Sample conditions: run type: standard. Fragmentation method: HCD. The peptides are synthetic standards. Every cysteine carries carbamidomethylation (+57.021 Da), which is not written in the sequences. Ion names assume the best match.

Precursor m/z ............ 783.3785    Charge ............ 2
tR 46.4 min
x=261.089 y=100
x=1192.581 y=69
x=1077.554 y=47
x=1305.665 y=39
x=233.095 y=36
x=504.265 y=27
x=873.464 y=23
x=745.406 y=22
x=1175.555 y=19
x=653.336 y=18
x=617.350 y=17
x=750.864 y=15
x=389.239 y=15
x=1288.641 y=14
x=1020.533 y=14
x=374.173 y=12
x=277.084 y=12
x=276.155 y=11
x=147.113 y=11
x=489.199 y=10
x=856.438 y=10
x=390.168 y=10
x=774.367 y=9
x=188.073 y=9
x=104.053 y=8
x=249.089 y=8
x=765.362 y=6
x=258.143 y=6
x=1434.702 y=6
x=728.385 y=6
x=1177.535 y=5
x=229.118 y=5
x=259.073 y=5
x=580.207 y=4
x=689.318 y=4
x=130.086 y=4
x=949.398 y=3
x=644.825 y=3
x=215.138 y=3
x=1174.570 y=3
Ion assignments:
147.11  y1 +K
276.16  y2 +E
389.24  y3 +L
504.27  y4 +D
617.35  y5 +L
745.41  y6 +Q
873.46  y7 +Q
1020.53  y8 +F
1077.55  y9 +G
1192.58  y10 +D
1305.67  y11 +I
653.34  y11++
1434.70  y12 +E
261.09  b2 +ME
374.17  b3 +I
489.20  b4 +D
949.40  b8
130.09  y1-NH3
258.14  y2-H2O
728.39  y6-NH3
856.44  y7-NH3
1174.57  y10-H2O
1175.56  y10-NH3
1288.64  y11-NH3
644.83  y11-NH3++
233.10  a2
774.37  precursor-H2O++
229.12  int ID
104.05  Imm-M
Top hit: MEIDGFQQLDLEK [firm, 99%]
PTMs: none; Chemical formula: C68H108N16O24S; Error: -1.2 ppm; Matched intensity: 88%; Stretches of unproven order: none